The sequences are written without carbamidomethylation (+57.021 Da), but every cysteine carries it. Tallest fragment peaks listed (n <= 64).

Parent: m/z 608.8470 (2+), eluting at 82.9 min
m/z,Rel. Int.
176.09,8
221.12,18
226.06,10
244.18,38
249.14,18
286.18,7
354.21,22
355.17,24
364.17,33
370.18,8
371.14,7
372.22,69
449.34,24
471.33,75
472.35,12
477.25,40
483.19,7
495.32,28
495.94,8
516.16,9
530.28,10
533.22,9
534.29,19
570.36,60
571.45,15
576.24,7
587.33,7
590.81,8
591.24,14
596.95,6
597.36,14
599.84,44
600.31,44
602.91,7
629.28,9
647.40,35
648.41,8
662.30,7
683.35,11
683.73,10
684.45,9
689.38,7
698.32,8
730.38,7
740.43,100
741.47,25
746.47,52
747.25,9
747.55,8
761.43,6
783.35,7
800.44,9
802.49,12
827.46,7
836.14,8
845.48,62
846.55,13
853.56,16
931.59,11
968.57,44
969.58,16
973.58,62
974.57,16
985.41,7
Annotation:
740.43: y7
471.33: y4
372.22: y3
845.48: b8
973.58: b9
570.36: y5
746.47: b7
599.84: precursor-H2O(2+)
968.57: y9
477.25: b4
244.18: y2
647.40: b6
364.17: b3
741.47: y7 M+1
449.34: a4
355.17: y3-NH3
354.21: y3-H2O
534.29: b5
249.14: b2
221.12: a2
969.58: y9 M+1
853.56: y8
974.57: b9 M+1
571.45: y5 M+1
846.55: b8 M+1
472.35: y4 M+1
683.35: y6
629.28: b6-H2O
648.41: b6 M+1
827.46: b8-H2O
Suggested sequence: FTDLGLVVQPK [near certain]
Elemental formula: C57H93N13O16 | Bonds covered: 8 of 10 | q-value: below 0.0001 | From protein: Procollagen-proline 4-dioxygenase (AB1Y20_017205, A0AB34I7U6) | Neutral mass: 1215.679 Da

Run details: Material from Prymnesium parvum was analysed. Experimental condition: strain: 12B1; material: lyophilized cell pellet; extract: tryptic peptides (urea/SDS lysate). The sample was digested using trypsin. Mass spectrometer: Orbitrap Fusion. Fragmentation method: CID. The fragment scans are low resolution (about ±0.5 m/z).